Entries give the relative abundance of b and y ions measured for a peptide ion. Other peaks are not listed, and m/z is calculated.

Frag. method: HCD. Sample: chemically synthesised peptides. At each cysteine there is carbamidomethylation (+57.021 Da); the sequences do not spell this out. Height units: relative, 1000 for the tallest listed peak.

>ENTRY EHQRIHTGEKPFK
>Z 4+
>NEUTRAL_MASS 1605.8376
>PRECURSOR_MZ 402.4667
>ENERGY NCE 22
M/Z int Annotation
147.113 188 y1
196.121 562 y3^2+
267.109 250 b2
294.181 188 y2
353.200 94 y6^2+
391.234 906 y3
401.209 156 b6^2+
403.724 344 y7^2+
404.900 188 y10^3+
406.211 219 b10^3+
447.586 1000 y11^3+
472.253 219 y8^2+
480.244 62 b8^2+
487.585 594 b12^3+
493.272 250 y12^3+
544.765 375 b9^2+
608.813 125 b10^2+
705.393 62 y6
$$$$

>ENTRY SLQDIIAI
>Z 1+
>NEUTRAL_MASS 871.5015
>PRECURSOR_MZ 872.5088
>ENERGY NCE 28
M/Z int Annotation
201.123 140 b2
329.182 186 b3
444.209 1000 b4
557.293 640 b5
741.414 279 b7
$$$$

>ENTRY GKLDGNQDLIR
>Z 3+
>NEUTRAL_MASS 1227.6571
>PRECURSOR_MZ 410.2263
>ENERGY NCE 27
M/Z int Annotation
175.119 600 y1
186.124 290 b2
201.147 40 y3^2+
288.203 1000 y2
293.153 100 b6^2+
299.208 100 b3
322.690 10 y5^2+
357.182 30 b7^2+
401.287 810 y3
414.235 220 b4
414.696 10 b8^2+
471.256 130 b5
516.314 820 y4
585.299 110 b6
644.373 120 y5
713.358 20 b7
828.385 70 b8
930.464 10 y8
$$$$

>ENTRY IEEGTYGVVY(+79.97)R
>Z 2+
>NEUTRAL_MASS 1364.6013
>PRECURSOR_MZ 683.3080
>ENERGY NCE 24
M/Z int Annotation
175.119 80 y1
243.134 640 b2
372.177 210 b3
418.149 180 y2
418.689 20 y6^2+
429.198 60 b4
469.213 20 y7^2+
517.217 430 y3
530.246 90 b5
562.245 340 y9^2+
616.285 150 y4
626.766 150 y10^2+
673.307 1000 y5
693.309 120 b6
836.370 650 y6
849.399 50 b8
937.418 200 y7
948.467 30 b9
994.439 520 y8
1123.482 590 y9
1252.525 90 y10
$$$$

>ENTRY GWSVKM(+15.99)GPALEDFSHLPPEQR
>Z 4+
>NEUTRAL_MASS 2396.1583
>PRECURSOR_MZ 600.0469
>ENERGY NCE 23
M/Z int Annotation
244.108 365 b2
303.178 43 y2
313.666 86 y5^2+
331.140 32 b3
430.208 32 b4
465.729 32 b9^2+
489.912 32 y12^3+
522.271 32 b10^2+
529.273 21 y4
555.788 32 y9^2+
586.792 11 b11^2+
591.287 43 b16^3+
613.302 75 y10^2+
626.326 215 y5
656.660 86 y17^3+
677.823 183 y11^2+
689.682 97 y18^3+
718.693 1000 y19^3+
734.365 118 y12^2+
739.410 21 y6
762.360 32 b7
769.884 75 y13^2+
846.921 21 y15^2+
886.427 11 b16^2+
920.438 32 y16^2+
930.450 32 b9
$$$$

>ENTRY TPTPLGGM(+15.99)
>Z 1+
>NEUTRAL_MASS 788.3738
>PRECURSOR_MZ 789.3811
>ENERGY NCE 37
M/Z int Annotation
166.053 490 y1
199.108 610 b2
223.075 250 y2
280.096 560 y3
300.155 230 b3
393.180 250 y4
397.208 70 b4
490.233 1000 y5
510.292 70 b5
567.314 20 b6
591.281 50 y6
624.335 40 b7
688.333 30 y7
$$$$